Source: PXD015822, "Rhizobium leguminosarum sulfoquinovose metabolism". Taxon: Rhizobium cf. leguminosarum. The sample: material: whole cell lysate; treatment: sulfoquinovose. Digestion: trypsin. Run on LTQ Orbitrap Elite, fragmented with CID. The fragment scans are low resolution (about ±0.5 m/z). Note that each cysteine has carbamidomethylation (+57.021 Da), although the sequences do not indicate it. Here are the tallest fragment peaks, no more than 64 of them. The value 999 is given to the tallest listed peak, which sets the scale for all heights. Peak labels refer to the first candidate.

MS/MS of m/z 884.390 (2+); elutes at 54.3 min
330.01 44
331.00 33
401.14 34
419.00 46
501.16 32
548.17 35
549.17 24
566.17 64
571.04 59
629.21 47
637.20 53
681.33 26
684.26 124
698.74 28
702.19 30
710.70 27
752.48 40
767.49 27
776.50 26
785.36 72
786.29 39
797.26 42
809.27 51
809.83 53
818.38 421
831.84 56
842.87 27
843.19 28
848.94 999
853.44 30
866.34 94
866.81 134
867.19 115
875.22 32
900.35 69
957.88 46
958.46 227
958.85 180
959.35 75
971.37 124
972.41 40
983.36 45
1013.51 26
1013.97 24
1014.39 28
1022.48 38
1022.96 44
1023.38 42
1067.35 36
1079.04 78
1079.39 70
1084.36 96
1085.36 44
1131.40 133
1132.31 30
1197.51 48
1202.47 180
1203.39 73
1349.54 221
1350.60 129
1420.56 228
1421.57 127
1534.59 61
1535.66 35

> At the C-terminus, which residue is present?
Asparagine [N].

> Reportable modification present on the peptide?
Modifications to report: none.

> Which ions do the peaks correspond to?
y4 (419.00); y5 (566.17); y6 (637.20); y7 (797.26); y9 (983.36); y10 (1084.36); y11 (1197.51); b6 (684.26); b7 (785.36); b8 (900.35); b9 (971.37); b10 (1131.40); b11 (1202.47); b12 (1349.54); b13 (1420.56); b14 (1534.59); b15(2+) (818.38); y3-18 (330.01); y5-18 (548.17); y10-17 (1067.35); b7 iso1 (786.29); b9 iso1 (972.41); y10 iso1 (1085.36); b10 iso1 (1132.31); b11 iso1 (1203.39); b12 iso1 (1350.60); b13 iso1 (1421.57); b14 iso1 (1535.66)

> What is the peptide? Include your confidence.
{"HYQAALTDACAFANTN": "confident, 99%"}

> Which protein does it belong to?
Alpha-keto acid-binding periplasmic protein TakP (takP, A0A2K9Z868, Rhizobium leguminosarum), residues 263 to 278 (shared; other genes: 8).

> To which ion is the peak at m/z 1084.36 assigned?
The ion y10 gives the peak at m/z 1084.36; it corresponds to the last 10 residues (TDACAFANTN), charge 1+.

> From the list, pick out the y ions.
y4, y5, y6, y7, y9, y10 and y11.

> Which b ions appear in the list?
b6, b7, b8, b9, b10, b11, b12, b13, b14 and b15.